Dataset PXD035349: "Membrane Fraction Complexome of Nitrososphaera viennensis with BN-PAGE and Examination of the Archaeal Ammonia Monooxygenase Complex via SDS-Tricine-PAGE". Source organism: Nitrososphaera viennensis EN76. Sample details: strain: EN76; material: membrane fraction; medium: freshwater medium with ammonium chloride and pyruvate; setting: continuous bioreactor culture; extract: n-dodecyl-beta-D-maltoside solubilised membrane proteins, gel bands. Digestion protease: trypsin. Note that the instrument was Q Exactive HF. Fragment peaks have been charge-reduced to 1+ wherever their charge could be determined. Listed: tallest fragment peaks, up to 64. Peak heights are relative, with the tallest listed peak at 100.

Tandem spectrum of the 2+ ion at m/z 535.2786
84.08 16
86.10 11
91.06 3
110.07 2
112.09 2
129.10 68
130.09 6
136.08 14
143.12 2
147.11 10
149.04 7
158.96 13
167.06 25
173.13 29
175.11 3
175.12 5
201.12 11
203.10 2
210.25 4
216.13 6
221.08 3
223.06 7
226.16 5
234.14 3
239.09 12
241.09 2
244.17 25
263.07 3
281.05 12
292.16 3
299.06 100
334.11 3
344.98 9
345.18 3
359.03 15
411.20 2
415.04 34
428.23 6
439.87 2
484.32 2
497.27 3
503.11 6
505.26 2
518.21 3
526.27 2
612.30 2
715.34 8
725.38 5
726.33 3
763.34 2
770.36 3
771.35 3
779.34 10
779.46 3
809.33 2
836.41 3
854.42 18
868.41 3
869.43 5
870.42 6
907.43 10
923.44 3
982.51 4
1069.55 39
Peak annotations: 147.11 -> y1, 612.30 -> y6, 725.38 -> y7, 854.42 -> y8, 982.51 -> y9, 216.13 -> b2, 345.18 -> b3, 923.44 -> b9, 129.10 -> y1-H2O, 130.09 -> y1-NH3, 201.12 -> y2-NH3, 836.41 -> y8-H2O, 526.27 -> p-H2O++, 1069.55 -> p, 84.08 -> imm(K-NH3), 86.10 -> imm(L/I)
Putative peptide: SKEIDISGAK plus a sodium ion in place of a proton (+21.982 Da), site not determined (prob. 40%)